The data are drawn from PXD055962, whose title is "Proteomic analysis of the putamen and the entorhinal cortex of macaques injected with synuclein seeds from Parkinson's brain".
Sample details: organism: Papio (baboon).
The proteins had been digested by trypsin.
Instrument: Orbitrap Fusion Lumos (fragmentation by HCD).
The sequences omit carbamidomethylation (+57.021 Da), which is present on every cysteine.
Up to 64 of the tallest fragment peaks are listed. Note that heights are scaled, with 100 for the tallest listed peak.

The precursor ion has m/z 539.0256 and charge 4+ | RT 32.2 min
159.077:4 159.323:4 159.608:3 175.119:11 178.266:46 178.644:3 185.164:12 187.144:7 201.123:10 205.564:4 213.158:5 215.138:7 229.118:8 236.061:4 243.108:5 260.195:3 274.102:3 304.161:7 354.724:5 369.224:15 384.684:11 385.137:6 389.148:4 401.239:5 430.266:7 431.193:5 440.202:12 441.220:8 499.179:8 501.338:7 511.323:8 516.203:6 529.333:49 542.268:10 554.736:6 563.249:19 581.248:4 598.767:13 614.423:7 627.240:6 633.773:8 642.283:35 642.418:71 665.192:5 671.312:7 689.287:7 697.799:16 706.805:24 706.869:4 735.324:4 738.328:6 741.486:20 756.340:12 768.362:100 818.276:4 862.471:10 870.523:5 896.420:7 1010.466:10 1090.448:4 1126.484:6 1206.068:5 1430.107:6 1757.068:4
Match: KTSLVIVESADNQPETHER 0.99
Mods: none | Elemental formula: C90H149N27O34 | Theoretical neutral mass: 2152.0760 Da | Precursor mass error: -1.3 ppm | Explained intensity: 72% | Source protein: Ankyrin 2 (ANK2, A0A2I3MZ30) | Protein positions: 3851-3869 | Residues the ladder does not order: K1-L4
Peak assignments: 159.077 (SA internal), 175.119 (y1), 185.164 (LV-CO internal), 201.123 (SL internal), 213.158 (LV internal), 229.118 (VE internal), 243.108 (NQ internal), 274.102 (SAD internal), 304.161 (y2), 384.684 (y6(2+)), 401.239 (TSLV internal), 430.266 (b4), 440.202 (y7-NH3(2+)), 441.220 (y3), 501.338 (a5), 511.323 (b5-H2O), 529.333 (b5), 542.268 (y4), 554.736 (y9-NH3(2+)), 563.249 (y9(2+)), 598.767 (y10(2+)), 614.423 (a6), 633.773 (y11-NH3(2+)), 642.283 (y11(2+)), 642.418 (b6), 671.312 (y5), 697.799 (y12-H2O(2+)), 706.805 (y12(2+)), 741.486 (b7), 756.340 (y13(2+)), 768.362 (y6), 870.523 (b8), 896.420 (y7), 1010.466 (y8)